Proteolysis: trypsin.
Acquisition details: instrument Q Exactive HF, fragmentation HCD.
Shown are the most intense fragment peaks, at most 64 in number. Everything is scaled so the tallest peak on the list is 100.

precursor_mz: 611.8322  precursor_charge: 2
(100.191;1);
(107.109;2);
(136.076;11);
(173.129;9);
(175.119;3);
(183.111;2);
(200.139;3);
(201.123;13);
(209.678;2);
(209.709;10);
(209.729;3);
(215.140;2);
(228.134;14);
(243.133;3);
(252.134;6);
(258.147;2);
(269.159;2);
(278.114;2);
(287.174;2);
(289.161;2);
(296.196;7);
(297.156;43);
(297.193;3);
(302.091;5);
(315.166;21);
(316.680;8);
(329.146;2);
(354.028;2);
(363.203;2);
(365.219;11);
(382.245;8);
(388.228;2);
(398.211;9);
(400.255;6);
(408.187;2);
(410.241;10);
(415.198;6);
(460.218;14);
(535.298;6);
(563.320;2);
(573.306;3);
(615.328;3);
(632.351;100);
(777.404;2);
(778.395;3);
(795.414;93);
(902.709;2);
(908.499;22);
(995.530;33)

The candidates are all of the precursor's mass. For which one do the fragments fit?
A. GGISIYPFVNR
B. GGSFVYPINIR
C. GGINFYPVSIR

Answer: A (GGISIYPFVNR). Tally of matched b and y ions: 12 for A, 2 for B and 3 for C.

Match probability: 99%
Peaks accounted for:
immonium Y 136.076
int. IS-CO 173.129
y_1 175.119
int. IS-H2O 183.111
a_3 200.139
int. IS 201.123
b_3 228.134
int. GIS 258.147
a_4 287.174
y_2 289.161
b_4-H2O 297.156
b_4 315.166
y_5^2+ 316.680
y_3 388.228
y_6^2+ 398.211
b_5-H2O 410.241
y_4 535.298
b_6-H2O 573.306
y_5-NH3 615.328
y_5 632.351
y_6-NH3 778.395
y_6 795.414
y_7 908.499
y_8 995.530